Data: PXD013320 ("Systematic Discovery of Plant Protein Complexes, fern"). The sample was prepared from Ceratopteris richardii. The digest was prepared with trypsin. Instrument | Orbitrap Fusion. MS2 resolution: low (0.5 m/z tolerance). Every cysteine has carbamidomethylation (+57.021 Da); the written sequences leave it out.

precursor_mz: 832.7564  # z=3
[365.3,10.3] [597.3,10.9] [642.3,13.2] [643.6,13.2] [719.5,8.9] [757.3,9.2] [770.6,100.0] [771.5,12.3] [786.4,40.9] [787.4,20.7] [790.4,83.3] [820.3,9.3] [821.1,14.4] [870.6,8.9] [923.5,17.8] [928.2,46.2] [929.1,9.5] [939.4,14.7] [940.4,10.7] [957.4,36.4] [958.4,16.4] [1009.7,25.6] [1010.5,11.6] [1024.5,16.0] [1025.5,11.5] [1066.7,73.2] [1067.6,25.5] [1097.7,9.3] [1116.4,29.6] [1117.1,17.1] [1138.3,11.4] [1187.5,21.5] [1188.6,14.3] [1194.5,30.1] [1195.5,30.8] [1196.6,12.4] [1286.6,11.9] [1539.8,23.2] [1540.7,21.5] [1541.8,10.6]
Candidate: AGHVNYDTVPGVVYTHPEVASVGK (0.99)
Formula: C112H170N30O35; Monoisotopic mass: 2495.2445 Da; Error: +1.2 ppm; Explained intensity: 73%; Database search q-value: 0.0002; Protein match: Dihydrolipoyl dehydrogenase (KP509_33G058700, A0A8T2QQI5); Residues: 390-413; Species: Ceratopteris richardii; Observed mass: 2495.247 Da; Order taken from the database: A1-G2, N5-Y6, P10-V12, P17-S21, V22-K24
Matched peaks: 365.3 = b4; 642.3 = b6; 757.3 = b7; 770.6 = y15++; 786.4 = y8; 790.4 = y22+++; 820.3 = y16++; 870.6 = y17++; 923.5 = y9; 928.2 = y18++; 939.4 = b9-H2O; 957.4 = b9; 958.4 = b9 isotope; 1009.7 = y19++ or b19-H2O++; 1024.5 = y10; 1025.5 = y10 isotope; 1066.7 = y20++; 1097.7 = b21++; 1116.4 = y21++; 1187.5 = y11; 1188.6 = y11 isotope; 1286.6 = y12; 1539.8 = y15; 1540.7 = y15 isotope